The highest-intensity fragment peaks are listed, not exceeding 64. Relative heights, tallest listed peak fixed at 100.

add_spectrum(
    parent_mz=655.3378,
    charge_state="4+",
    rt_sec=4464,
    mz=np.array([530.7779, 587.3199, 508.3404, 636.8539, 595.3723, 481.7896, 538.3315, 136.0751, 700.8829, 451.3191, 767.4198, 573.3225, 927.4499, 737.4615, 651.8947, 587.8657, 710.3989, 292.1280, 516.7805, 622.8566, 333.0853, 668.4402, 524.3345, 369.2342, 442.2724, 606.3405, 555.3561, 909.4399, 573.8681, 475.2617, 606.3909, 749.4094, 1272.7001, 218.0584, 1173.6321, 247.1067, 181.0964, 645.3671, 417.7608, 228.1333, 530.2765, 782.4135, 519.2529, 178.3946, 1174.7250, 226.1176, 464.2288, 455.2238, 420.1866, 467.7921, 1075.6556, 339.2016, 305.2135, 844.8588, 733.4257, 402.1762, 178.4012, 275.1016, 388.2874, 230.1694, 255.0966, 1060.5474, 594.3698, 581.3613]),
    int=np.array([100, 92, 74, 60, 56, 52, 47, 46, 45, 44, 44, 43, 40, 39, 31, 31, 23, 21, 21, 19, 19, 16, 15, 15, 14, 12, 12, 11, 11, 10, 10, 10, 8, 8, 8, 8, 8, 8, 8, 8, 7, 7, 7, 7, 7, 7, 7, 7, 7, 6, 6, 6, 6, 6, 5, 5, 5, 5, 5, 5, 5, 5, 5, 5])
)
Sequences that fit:
  [TMTpro]-HLLS[Phospho]PQLVQYQC[Carbamidomethyl]GDSGK[TMTpro] | 0.99
Modified residues: a TMTpro tag on the N-terminus, phosphorylation on S4, carbamidomethylation on C12 and a TMTpro tag on K17 | Calculated monoisotopic mass: 2617.3221 Da | Error: +0.0 ppm | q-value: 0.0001 | Protein: Centrosomal protein of 72 kDa (CEP72, Q9P209) | Species: Homo sapiens | Observed mass: 2617.322 Da
Peak identities: 530.7779 [b6++]; 587.3199 [b7++]; 508.3404 [y2+]; 636.8539 [b8++]; 595.3723 [y3+]; 481.7896 [b6-H3PO4++]; 538.3315 [b7-H3PO4++]; 136.0751 [immonium Y]; 700.8829 [b9++]; 451.3191 [y1+]; 767.4198 [y5+]; 927.4499 [y6+]; 737.4615 [b4-H3PO4+]; 651.8947 [b9-H3PO4++]; 587.8657 [b8-H3PO4++]; 710.3989 [y4+]; 292.1280 [internal QY]; 333.0853 [internal C[Carbamidomethyl]GD]; 668.4402 [b3+]; 369.2342 [b4-H3PO4++]; 442.2724 [b1+]; 555.3561 [b2+]; 909.4399 [y6-H2O+]; 749.4094 [y5-H2O+]; 1272.7001 [b8+]; 218.0584 [internal C[Carbamidomethyl]G]; 1173.6321 [b7+]; 417.7608 [b5-H3PO4++]; 228.1333 [internal VQ]; 782.4135 [b10++]; 519.2529 [y7-H2O++]; 1174.7250 [b8-H3PO4+]; 226.1176 [internal PQ]; 464.2288 [y6++]; 455.2238 [y6-H2O++]; 420.1866 [internal QYQ]; 1075.6556 [b7-H3PO4+]; 339.2016 [internal PQL]; 305.2135 [whole tag]; 733.4257 [b10-H3PO4++]; 1060.5474 [b6+]

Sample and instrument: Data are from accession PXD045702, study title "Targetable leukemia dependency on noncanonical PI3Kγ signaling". The material is from Homo sapiens. Conditions of this sample: extract: phosphopeptide enrichment (Fe-NTA). The digestion used trypsin. Instrument and fragmentation method: Orbitrap Fusion Lumos, HCD.